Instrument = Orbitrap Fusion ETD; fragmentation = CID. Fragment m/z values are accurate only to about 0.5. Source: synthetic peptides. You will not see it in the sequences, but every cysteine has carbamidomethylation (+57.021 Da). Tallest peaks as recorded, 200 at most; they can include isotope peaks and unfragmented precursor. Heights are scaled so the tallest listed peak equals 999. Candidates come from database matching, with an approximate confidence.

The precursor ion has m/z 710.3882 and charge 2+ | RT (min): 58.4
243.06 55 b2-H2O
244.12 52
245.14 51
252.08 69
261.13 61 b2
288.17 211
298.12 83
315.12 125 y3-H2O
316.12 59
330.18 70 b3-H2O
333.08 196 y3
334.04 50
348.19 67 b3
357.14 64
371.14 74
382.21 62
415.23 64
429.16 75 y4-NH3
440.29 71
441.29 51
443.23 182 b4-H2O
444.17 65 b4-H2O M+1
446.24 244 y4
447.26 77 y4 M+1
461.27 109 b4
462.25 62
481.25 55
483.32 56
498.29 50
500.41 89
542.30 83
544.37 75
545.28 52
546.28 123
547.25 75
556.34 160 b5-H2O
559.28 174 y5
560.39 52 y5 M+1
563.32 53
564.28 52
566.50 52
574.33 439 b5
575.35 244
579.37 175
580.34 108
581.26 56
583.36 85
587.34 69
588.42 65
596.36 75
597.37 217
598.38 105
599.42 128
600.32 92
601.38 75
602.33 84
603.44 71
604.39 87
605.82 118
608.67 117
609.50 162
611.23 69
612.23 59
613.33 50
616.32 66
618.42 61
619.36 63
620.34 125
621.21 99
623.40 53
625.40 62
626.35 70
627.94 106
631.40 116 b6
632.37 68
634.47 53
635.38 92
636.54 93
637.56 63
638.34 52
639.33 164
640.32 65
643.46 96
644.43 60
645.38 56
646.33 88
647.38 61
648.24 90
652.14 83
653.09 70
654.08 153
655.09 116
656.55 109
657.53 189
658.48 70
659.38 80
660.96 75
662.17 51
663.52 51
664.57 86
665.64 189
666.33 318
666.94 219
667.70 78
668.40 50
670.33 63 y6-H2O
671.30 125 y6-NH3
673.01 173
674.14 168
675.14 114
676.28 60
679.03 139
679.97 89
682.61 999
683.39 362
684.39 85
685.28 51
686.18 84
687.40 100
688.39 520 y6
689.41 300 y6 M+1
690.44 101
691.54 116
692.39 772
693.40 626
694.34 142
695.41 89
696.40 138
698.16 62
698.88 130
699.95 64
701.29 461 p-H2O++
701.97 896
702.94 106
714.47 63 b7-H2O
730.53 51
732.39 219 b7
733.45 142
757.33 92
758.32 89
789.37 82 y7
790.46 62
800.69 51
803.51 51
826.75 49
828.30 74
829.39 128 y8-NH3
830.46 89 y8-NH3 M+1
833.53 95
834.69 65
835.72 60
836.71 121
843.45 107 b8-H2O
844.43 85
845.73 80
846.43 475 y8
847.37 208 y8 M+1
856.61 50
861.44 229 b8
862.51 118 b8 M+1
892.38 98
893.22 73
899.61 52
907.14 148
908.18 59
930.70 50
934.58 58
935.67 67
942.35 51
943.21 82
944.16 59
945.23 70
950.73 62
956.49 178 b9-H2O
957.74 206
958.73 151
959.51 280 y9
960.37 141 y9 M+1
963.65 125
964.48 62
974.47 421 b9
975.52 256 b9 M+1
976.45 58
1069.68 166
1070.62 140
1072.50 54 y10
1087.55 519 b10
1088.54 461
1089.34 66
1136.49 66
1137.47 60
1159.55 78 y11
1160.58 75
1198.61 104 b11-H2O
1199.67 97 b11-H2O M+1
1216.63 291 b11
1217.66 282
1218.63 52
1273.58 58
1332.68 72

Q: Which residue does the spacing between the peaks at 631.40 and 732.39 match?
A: That is a gap of 100.99, so it matches threonine (T) (residue mass 101.05).

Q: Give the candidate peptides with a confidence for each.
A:
* FLSLLGTEIIENA (prob. 0.99)

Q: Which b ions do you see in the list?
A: b2, b3, b4, b5, b6, b7, b8, b9, b10 and b11.